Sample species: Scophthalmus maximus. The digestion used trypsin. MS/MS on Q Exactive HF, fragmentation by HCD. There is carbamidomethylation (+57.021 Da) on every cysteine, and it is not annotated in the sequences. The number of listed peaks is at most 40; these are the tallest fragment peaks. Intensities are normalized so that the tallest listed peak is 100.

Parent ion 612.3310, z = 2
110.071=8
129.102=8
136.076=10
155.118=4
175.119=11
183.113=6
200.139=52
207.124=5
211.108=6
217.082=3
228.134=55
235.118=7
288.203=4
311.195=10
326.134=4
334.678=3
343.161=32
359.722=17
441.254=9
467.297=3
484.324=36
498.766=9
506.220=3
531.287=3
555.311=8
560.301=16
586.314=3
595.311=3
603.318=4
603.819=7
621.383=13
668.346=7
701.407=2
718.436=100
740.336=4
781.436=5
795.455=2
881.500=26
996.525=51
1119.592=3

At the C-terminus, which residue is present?
That is arginine (R).

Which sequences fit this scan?
NLDYPHPVLR (99%)

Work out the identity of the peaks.
y(1) +R = 175.119; y(2) +L = 288.203; y(4) +PV = 484.324; y(5) +H = 621.383; y(5)²⁺ = 311.195; y(6) +P = 718.436; y(6)²⁺ = 359.722; y(7) +Y = 881.500; y(7)²⁺ = 441.254; y(8) +D = 996.525; y(8)²⁺ = 498.766; y(9)²⁺ +L = 555.311; b(2) +NL = 228.134; b(3) +D = 343.161; b(4) +Y = 506.220; b(6) +PH = 740.336; y(4)-NH3 = 467.297; y(6)-NH3 = 701.407; b(2)-NH3 = 211.108; b(3)-NH3 = 326.134; a(2) = 200.139; p-NH3²⁺ = 603.819; int(PH-CO) = 207.124; int(PH) = 235.118; immonium H = 110.071; immonium Y = 136.076

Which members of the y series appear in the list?
y1, y2, y4, y5, y6, y7, y8 and y9.

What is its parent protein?
Acid ceramidase N-terminal domain-containing protein (F2P81_013076, A0A6A4ST27), residues 140 to 149 (not unique: other genes encoding it, 2).